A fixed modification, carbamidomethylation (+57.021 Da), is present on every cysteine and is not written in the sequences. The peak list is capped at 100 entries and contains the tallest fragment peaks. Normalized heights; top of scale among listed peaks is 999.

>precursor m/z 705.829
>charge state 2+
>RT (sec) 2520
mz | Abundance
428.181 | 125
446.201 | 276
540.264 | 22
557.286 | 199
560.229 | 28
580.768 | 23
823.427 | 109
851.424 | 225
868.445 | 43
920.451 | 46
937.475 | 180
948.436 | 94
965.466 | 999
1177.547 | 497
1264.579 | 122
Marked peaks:
mz,ion
560.229,y5
557.286,b4
851.424,b6 +FF
965.466,b7 +N
1177.547,b9 +PD
1264.579,b10 +S
428.181,y4-H2O
540.264,b4-NH3
948.436,b7-NH3
580.768,b9-NH3^2
823.427,a6
937.475,a7
Candidate: RWVDFFNPDSQ
Chance of being right: 99%
Not ruled out: n/a
Modified residues: none
Elemental formula: C65H87N17O19
Calculated mass: 1409.6364 Da
Intensity explained: 88%
Observed mass: 1409.643 Da
Specificity: one end was not made by the enzyme
Order not shown by the fragments: R1-D4, P8-D9

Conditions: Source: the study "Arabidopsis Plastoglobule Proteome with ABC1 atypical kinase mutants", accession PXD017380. The sample originates from Arabidopsis thaliana. Experimental condition: strain: Col-0; time: 2.5 weeks growth; medium: soil, 16 hour photoperiod. The protease used was trypsin. Acquisition instrument: Q Exactive.